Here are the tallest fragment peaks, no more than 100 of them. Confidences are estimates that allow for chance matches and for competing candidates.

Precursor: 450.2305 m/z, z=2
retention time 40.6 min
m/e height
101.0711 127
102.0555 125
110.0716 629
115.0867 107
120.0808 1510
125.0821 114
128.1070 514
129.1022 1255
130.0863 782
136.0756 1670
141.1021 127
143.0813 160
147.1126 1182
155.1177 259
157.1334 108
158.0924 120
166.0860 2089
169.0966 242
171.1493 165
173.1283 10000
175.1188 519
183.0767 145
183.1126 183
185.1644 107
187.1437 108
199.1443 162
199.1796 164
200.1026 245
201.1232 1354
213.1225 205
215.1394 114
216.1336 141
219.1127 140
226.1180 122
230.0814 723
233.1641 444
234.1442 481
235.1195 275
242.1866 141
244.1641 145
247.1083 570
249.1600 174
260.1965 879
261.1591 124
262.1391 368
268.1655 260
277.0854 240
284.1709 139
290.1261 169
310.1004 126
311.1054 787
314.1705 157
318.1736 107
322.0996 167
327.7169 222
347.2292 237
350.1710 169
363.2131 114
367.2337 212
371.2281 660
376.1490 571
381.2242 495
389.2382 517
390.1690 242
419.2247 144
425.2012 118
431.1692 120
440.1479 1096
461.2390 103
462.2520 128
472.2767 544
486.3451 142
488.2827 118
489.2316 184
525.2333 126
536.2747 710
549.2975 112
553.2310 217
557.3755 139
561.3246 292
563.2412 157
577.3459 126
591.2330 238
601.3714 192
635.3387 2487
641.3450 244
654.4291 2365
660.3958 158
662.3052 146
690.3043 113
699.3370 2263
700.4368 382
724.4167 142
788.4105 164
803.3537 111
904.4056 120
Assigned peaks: y1 at 147.1126 | y2 at 260.1965 | y3 at 389.2382 | y4 at 536.2747 | y5 at 699.3370 | y5 2+ at 350.1710 | b2 at 201.1232 | y1-H2O at 129.1022 | y1-NH3 at 130.0863 | y2-H2O at 242.1866 | y3-H2O at 371.2281 | y4-CH4SO at 472.2767 | y5-CH4SO at 635.3387 | y5-CH4SO 2+ at 318.1736 | b2-H2O at 183.1126 | a2 at 173.1283 | int(M[Oxidation]E) at 277.0854 | int(YM[Oxidation]) at 311.1054 | int(M[Oxidation]EL) at 390.1690 | int(YM[Oxidation]E) at 440.1479 | int(LYM[Oxidation]E) at 553.2310 | imm(E) at 102.0555 | imm(Y) at 136.0756
Plausible peptides:
1) SLYM[Oxidation]ELK [confident]
Chemical formula: C40H66N8O13S; Monoisotopic mass: 898.4470 Da; Error: -0.6 ppm; Share of listed intensity explained: 57%; Cleavages seen: 5 of 6; Organism: Drosophila melanogaster; Order not fixed by the main ion series: S1-L2

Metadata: Biological source: Drosophila melanogaster. Enzymatic digestion was performed using trypsin. How were the spectra acquired? On Q Exactive, using HCD.